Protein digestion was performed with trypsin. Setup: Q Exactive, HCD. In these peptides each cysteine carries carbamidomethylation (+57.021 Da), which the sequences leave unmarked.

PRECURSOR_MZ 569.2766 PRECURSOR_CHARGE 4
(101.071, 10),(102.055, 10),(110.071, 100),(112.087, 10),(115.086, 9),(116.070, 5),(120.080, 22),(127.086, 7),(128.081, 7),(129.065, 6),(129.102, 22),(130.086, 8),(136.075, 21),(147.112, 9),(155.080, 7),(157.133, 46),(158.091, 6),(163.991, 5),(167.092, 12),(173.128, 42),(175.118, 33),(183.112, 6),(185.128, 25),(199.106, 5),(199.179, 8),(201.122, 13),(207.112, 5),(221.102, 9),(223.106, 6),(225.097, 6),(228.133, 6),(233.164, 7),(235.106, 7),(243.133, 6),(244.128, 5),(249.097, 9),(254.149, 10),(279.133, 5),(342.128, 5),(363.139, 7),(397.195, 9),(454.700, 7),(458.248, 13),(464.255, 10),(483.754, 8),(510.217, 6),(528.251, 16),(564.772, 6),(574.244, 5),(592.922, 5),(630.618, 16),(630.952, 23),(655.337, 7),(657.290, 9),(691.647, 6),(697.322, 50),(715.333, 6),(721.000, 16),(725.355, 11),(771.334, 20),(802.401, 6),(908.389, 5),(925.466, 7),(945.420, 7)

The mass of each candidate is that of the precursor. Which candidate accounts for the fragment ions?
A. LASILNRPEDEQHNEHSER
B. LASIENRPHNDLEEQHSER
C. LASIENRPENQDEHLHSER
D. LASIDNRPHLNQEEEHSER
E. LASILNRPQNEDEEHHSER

LASILNRPEDEQHNEHSER, option A.

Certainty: 99%
Peaks accounted for: 101.07 imm Q, 102.06 imm E, 110.07 imm H, 112.09 imm R-NH3, 157.13 a2, 158.09 y1-NH3, 173.13 internal SI-CO, 175.12 y1, 183.11 internal SI-H2O, 185.13 b2, 201.12 internal SI, 225.10 internal HS, 228.13 internal LN, 254.15 b3-H2O, 342.13 internal PED, 454.70 y7++, 510.22 y8-NH3++, 528.25 y4, 564.77 parent-H2O++++, 574.24 y9-H2O++, 592.92 y14+++, 630.62 y15+++, 630.95 y15+++ isotope, 657.29 y5, 697.32 y17+++, 721.00 y18+++, 771.33 y6, 908.39 y7, 945.42 y15++